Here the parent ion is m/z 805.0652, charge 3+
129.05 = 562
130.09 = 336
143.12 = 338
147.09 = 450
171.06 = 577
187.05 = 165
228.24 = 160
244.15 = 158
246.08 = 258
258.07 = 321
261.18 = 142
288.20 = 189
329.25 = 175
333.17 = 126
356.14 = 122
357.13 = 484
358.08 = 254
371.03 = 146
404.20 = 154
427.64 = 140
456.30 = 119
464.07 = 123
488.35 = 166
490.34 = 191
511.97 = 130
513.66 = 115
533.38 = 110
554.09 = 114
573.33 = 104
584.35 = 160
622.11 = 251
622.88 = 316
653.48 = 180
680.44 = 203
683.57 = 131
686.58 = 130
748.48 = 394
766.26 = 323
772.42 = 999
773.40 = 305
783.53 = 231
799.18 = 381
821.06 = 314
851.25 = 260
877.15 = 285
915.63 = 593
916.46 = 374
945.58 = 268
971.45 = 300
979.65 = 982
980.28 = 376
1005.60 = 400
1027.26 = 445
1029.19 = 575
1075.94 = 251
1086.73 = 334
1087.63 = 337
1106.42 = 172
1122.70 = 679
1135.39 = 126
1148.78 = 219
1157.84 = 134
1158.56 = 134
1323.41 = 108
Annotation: 129.05 y1-18; 143.12 a2; 147.09 y1; 171.06 b2; 228.24 y2-18; 246.08 y2; 329.25 a4; 333.17 y3; 357.13 b4; 404.20 y4; 456.30 b5; 533.38 y5; 584.35 b6; 653.48 y16^3+; 680.44 y6; 686.58 y17^3+; 748.48 y19^3+; 772.42 y20^3+; 799.18 precursor-18^3+; 851.25 y14^2+; 915.63 y15^2+; 979.65 y16^2+; 1005.60 b17^2+ or b9; 1029.19 y17^2+; 1086.73 y18^2+; 1157.84 y20^2+
Sequence: VAADVKEYERENIDTFEASVK
Match confidence: firm
Not ruled out: nothing close
Modified residues: none
Chemical formula: C105H165N27O38
Share of listed intensity explained: 51%
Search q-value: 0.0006

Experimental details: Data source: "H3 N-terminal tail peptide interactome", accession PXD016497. Biological source: Xenopus laevis. Recorded for this sample: material: egg extract; extract: biotinylated H3.3 N-terminal tail peptide pull-down, streptavidin beads. Protease for the digest: trypsin. Instrument and fragmentation method: Orbitrap Fusion, HCD. Fragments were measured at unit resolution, so match them within 0.5 m/z.